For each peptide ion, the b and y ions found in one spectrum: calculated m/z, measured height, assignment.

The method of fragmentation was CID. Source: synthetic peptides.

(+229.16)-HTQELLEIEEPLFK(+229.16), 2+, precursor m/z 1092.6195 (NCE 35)
  367.229	5 b1
  376.276	18 y1
  468.277	2 b2
  523.344	19 y2
  540.798	5 b7^2
  596.335	9 b3
  597.340	2 b8^2
  636.428	3 y3
  725.378	32 b4
  726.383	7 b10^2
  733.481	100 y4
  794.955	2 y11^2
  831.451	2 b12^2
  838.462	38 b5
  862.524	27 y5
  909.509	1 y13^2
  951.546	41 b6
  991.566	40 y6
  1080.589	29 b7
  1104.650	25 y7
  1193.673	38 b8
  1233.693	28 y8
  1322.715	38 b9
  1346.777	21 y9
  1451.758	58 b10
  1459.861	19 y10
  1588.904	8 y11
  1661.895	6 b12
  1716.962	6 y12
  1808.963	10 b13
  1818.010	12 y13

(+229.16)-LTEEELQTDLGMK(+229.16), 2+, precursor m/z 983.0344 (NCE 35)
  343.254	9 b1
  376.276	19 y1
  444.302	7 b2
  507.316	10 y2
  564.338	27 y3
  573.345	15 b3
  677.422	100 y4
  702.387	19 b4
  761.387	1 y11^2
  792.449	17 y5
  811.911	2 y12^2
  831.430	45 b5
  893.496	34 y6
  944.514	31 b6
  1021.555	20 y7
  1072.572	33 b7
  1134.639	34 y8
  1173.620	9 b8
  1263.682	16 y9
  1288.647	87 b9
  1392.724	19 y10
  1401.731	15 b10
  1458.753	11 b11
  1521.767	6 y11
  1589.793	15 b12
  1622.814	19 y12

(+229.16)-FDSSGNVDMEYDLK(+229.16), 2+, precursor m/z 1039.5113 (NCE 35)
  376.276	19 y1
  377.239	11 b1
  489.360	100 y2
  492.266	61 b2
  571.784	3 y7^2
  579.298	11 b3
  604.387	11 y3
  666.330	8 b4
  723.351	6 b5
  767.450	31 y4
  837.394	31 b6
  896.493	14 y5
  936.462	31 b7
  1027.533	47 y6
  1051.489	81 b8
  1142.560	33 y7
  1182.530	14 b9
  1241.629	11 y8
  1311.572	28 b10
  1355.671	6 y9
  1412.693	14 y10
  1474.636	11 b11
  1499.725	11 y11
  1586.757	42 y12
  1589.663	81 b12
  1701.784	11 y13
  1702.747	19 b13

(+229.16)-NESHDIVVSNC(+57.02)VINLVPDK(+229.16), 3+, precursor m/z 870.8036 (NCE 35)
  376.276	11 y1
  463.232	2 b6^2
  473.256	3 b2
  491.303	1 y2
  512.767	1 b7^2
  514.321	1 y7^2
  562.301	1 b8^2
  588.355	56 y3
  662.838	1 b10^2
  687.424	20 y4
  697.347	4 b4
  742.854	6 b11^2
  744.408	1 y11^2
  792.388	11 b12^2
  793.942	2 y12^2
  800.508	5 y5
  812.374	3 b5
  843.477	3 y13^2
  848.930	17 b13^2
  900.019	1 y14^2
  905.951	11 b14^2
  914.551	8 y6
  925.458	3 b6
  962.493	71 b15^2
  1012.028	100 b16^2
  1024.526	3 b7
  1027.635	5 y7
  1060.554	1 b17^2
  1118.068	2 b18^2
  1123.594	5 b8
  1126.703	2 y8
  1583.769	1 b12

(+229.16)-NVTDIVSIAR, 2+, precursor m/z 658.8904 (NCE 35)
  246.156	5 y2
  273.174	13 y5^2
  329.716	4 y6^2
  344.213	100 b1
  359.240	32 y3
  387.229	11 y7^2
  437.753	2 y8^2
  443.282	74 b2
  446.272	21 y4
  487.287	8 y9^2
  544.329	62 b3
  545.341	39 y5
  772.440	68 b5
  773.452	67 y7
  871.509	64 b6
  874.499	96 y8
  958.541	56 b7
  973.568	64 y9
  1071.625	17 b8
  1142.662	63 b9

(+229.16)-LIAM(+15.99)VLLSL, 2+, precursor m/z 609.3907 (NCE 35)
  219.134	6 y2
  332.218	4 y3
  445.302	3 y4
  527.375	2 b3
  544.370	100 y5
  674.411	1 b4
  773.479	7 b5
  886.563	19 b6
  999.647	15 b7

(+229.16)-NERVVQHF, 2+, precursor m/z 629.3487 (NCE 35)
  303.145	14 y2
  344.213	3 b1
  364.716	2 b4^2
  393.224	1 y6^2
  414.250	6 b5^2
  431.204	3 y3
  473.256	9 b2
  478.280	27 b6^2
  530.272	6 y4
  546.809	100 b7^2
  629.341	1 y5
  728.425	2 b4
  785.442	11 y6
  827.494	12 b5
  914.484	3 y7
  955.552	35 b6

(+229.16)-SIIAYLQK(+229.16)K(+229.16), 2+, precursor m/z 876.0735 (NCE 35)
  317.202	29 b1
  376.276	24 y1
  430.286	57 b2
  487.842	7 y4^2
  543.370	74 b3
  569.373	14 y5^2
  604.892	17 y6^2
  614.407	82 b4
  661.434	14 y7^2
  688.439	19 b8^2
  717.976	23 y8^2
  733.534	50 y2
  777.471	64 b5
  861.592	54 y3
  890.555	32 b6
  974.676	72 y4
  1018.613	24 b7
  1137.740	80 y5
  1208.777	100 y6
  1321.861	53 y7
  1375.871	24 b8
  1434.945	15 y8

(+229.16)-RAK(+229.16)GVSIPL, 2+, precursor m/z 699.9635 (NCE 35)
  229.155	19 y2
  386.271	4 b1
  436.298	4 b4^2
  471.813	6 y7^2
  485.832	10 b5^2
  507.331	5 y8^2
  529.348	55 b6^2
  585.890	100 b7^2
  634.416	14 b8^2
  814.566	1 b3
  942.619	2 y7
  970.656	4 b5
  1013.656	5 y8
  1057.688	8 b6
  1170.772	46 b7

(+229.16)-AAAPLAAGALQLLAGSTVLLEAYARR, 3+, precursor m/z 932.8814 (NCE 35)
  301.207	5 b1
  318.682	3 y5^2
  331.220	1 y2
  372.244	12 b2
  443.282	21 b3
  496.288	1 y8^2
  540.334	3 b4
  545.822	3 y9^2
  565.320	2 y4
  596.346	5 y10^2
  636.358	10 y5
  639.862	2 y11^2
  653.418	14 b5
  668.373	3 y12^2
  703.891	8 y13^2
  724.456	7 b6
  760.433	10 y14^2
  765.400	4 y6
  795.493	9 b7
  816.975	6 y15^2
  852.514	10 b8
  878.484	6 y7
  881.005	4 y16^2
  937.547	2 y17^2
  973.065	5 y18^2
  991.568	3 y8
  1001.576	7 y19^2
  1036.635	12 b10
  1072.613	11 y21^2
  1090.637	3 y9
  1129.155	2 y22^2
  1164.694	6 b11
  1177.681	100 y23^2
  1191.684	2 y10
  1213.200	17 y24^2
  1248.719	31 y25^2
  1277.778	6 b12
  1278.716	6 y11
  1311.763	34 b25^2
  1335.738	8 y12
  1390.862	8 b13
  1406.775	3 y13
  1461.899	1 b14
  1518.921	1 b15
  1519.859	3 y14
  1605.953	1 b16
  1707.000	8 b17

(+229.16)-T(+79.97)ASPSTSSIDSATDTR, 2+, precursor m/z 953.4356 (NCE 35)
  276.167	23 y2
  391.194	3 y3
  411.184	17 b1
  482.221	5 b2
  492.241	2 y4
  563.278	5 y5
  569.253	15 b3
  650.310	100 y6
  666.306	8 b4
  669.313	3 y13^2
  712.829	2 y14^2
  748.347	4 y15^2
  753.338	3 b5
  765.337	15 y7
  854.386	5 b6
  878.421	9 y8
  941.418	4 b7
  965.453	9 y9
  1052.485	11 y10
  1141.534	6 b9
  1153.533	7 y11
  1240.565	11 y12
  1256.561	49 b10
  1337.618	88 y13
  1343.593	1 b11
  1414.630	2 b12
  1424.650	18 y14
  1495.687	30 y15
  1515.678	7 b13
  1630.705	43 b14
  1731.752	4 b15

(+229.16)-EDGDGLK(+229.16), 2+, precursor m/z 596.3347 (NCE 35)
  331.208	6 y4^2
  359.213	10 b1
  376.276	29 y1
  474.240	60 b2
  489.360	4 y2
  531.261	7 b3
  546.381	100 y3
  646.288	87 b4
  661.408	3 y4
  703.310	6 b5
  718.430	52 y5
  816.394	14 b6
  833.457	15 y6

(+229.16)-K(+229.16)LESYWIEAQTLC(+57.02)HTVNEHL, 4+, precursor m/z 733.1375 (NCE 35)
  269.161	4 y2
  294.218	1 b1^2
  350.760	2 b2^2
  398.203	1 y3
  408.533	1 y10^3
  415.281	6 b3^2
  425.214	3 y7^2
  458.797	2 b4^2
  474.898	2 y12^3
  505.230	4 y8^2
  512.246	7 y4
  517.912	2 y13^3
  540.329	16 b5^2
  555.607	3 y14^3
  561.772	4 y9^2
  587.428	4 b1
  611.315	15 y5
  612.296	5 y10^2
  617.633	1 y15^3
  633.368	32 b6^2
  671.988	19 y16^3
  676.325	13 y11^2
  689.910	37 b7^2
  700.512	100 b2
  700.998	22 y17^3
  711.843	17 y12^2
  712.362	27 y6
  740.063	6 b14^3
  744.013	3 y18^3
  754.432	50 b8^2
  773.745	17 b15^3
  776.365	4 y13^2
  789.950	17 b9^2
  806.768	17 b16^3
  829.555	3 b3
  832.907	10 y14^2
  844.782	32 b17^3
  849.421	12 y7
  853.980	26 b10^2
  887.796	76 b18^3
  904.503	22 b11^2
  916.587	3 b4
  925.946	5 y15^2
  933.483	5 b19^3
  961.045	6 b12^2
  1007.478	3 y16^2
  1009.452	14 y8
  1041.061	9 b13^2
  1050.994	2 y17^2
  1109.590	2 b14^2
  1122.536	5 y9
  1172.057	1 y19^2
  1209.648	4 b16^2
  1223.584	2 y10
  1265.729	2 b6
  1266.670	2 b17^2